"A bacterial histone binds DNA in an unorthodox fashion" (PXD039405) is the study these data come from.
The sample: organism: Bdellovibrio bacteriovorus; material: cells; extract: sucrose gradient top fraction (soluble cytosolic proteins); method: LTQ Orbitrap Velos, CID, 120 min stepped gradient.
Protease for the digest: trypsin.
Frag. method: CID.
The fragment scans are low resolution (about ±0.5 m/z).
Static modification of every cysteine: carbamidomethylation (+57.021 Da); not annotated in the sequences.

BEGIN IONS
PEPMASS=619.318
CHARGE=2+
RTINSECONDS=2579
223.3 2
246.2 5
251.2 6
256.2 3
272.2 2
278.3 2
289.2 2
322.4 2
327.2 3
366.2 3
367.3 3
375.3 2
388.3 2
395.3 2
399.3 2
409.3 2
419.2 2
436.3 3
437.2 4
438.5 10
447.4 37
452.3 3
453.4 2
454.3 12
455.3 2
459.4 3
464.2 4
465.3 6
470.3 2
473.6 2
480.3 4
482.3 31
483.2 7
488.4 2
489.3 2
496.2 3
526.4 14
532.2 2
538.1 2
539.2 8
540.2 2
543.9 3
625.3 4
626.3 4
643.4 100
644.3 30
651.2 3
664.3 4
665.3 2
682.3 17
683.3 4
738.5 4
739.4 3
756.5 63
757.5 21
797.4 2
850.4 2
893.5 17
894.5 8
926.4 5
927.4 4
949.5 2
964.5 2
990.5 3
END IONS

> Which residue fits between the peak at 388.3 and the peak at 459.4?
Here the gap is 71.1, a match for alanine (A) with its residue mass of 71.0.

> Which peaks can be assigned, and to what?
m/z 289.2: y2
m/z 388.3: y3
m/z 459.4: y4
m/z 643.4: y6
m/z 756.5: y7
m/z 893.5: y8
m/z 447.4: y8 2+
m/z 964.5: y9
m/z 526.4: y10 2+
m/z 482.3: b5
m/z 682.3: b7
m/z 949.5: b10
m/z 539.2: y5-NH3
m/z 625.3: y6-H2O
m/z 738.5: y7-H2O
m/z 438.5: y8-H2O 2+
m/z 256.2: b3-H2O
m/z 327.2: b4-H2O
m/z 464.2: b5-H2O
m/z 664.3: b7-H2O
m/z 246.2: a3
m/z 454.3: a5
m/z 483.2: b5 iso1
m/z 540.2: y5-NH3 iso1
m/z 644.3: y6 iso1
m/z 665.3: b7-H2O iso1
m/z 683.3: b7 iso1
m/z 757.5: y7 iso1
m/z 894.5: y8 iso1

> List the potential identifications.
#1 DASAHLSPAVNR (99%)

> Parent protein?
Dihydrolipoyllysine-residue succinyltransferase component of 2-oxoglutarate dehydrogenase complex (B9G79_05645, A0A1Z3N6M0, Bdellovibrio bacteriovorus), residues 111 to 122.